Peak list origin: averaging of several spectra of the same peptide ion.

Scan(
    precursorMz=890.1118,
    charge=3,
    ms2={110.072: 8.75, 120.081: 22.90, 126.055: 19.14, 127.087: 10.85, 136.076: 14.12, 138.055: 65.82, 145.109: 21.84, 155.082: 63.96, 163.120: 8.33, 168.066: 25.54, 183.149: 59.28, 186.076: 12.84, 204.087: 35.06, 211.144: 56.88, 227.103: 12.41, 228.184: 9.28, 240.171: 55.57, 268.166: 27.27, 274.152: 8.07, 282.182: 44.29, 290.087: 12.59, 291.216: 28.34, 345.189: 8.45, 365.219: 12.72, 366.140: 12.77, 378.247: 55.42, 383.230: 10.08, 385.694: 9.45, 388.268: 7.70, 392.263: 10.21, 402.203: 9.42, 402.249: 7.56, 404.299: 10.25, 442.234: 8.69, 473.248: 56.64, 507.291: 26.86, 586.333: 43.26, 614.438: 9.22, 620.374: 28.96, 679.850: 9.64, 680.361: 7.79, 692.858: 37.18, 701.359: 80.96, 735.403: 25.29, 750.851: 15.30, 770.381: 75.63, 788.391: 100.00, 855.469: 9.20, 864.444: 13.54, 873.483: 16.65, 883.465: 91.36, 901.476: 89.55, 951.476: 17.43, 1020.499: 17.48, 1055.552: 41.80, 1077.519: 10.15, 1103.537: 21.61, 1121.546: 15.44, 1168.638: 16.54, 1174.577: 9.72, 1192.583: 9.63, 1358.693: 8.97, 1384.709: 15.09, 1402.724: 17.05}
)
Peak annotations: y_2 (378.247) | y_3 (507.291) | y_4 (620.374) | y_5 (735.403) | y_6 (864.444) | y_7 (951.476) | y_12++ (750.851) | b_1 (274.152) | b_2 (345.189) | b_4 (473.248) | b_5 (586.333) | b_6 (701.359) | b_7 (788.391) | b_8 (901.476) | b_10 (1055.552) | b_11 (1168.638) | y_8-H3PO4 (1020.499) | y_9-H3PO4 (1121.546) | y_10-H3PO4 (1192.583) | y_12-H3PO4 (1402.724) | b_7-H2O (770.381) | b_8-H2O (883.465) | a_8 (873.483) | internal-PG-CO (127.087) | internal-PG (155.082) | internal-LP-CO (183.149) | internal-LP (211.144) | internal-LPG (268.166) | internal-PLA (282.182) | internal-PGIP (365.219) | internal-PLAT (383.230) | internal-EK[+144.1021] (402.249) | intact tag (145.109)
Matches: {"[+144.1021]-EAGALDSLPGIPLATS[+79.9663]SEDLEK[+144.1021]S": "75%", "[+144.1021]-EAGALDSLPGIPLAT[+79.9663]SSEDLEK[+144.1021]S": "15%", "[+144.1021]-EAGALDSLPGIPLATSS[+79.9663]EDLEK[+144.1021]S": "10%"}
These differ only in where the modification sits.
Protein: Galanin peptides (Gal, P47212)
Protein's organism: Mus musculus

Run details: The material is from Mus musculus. Fragmentation was carried out by HCD.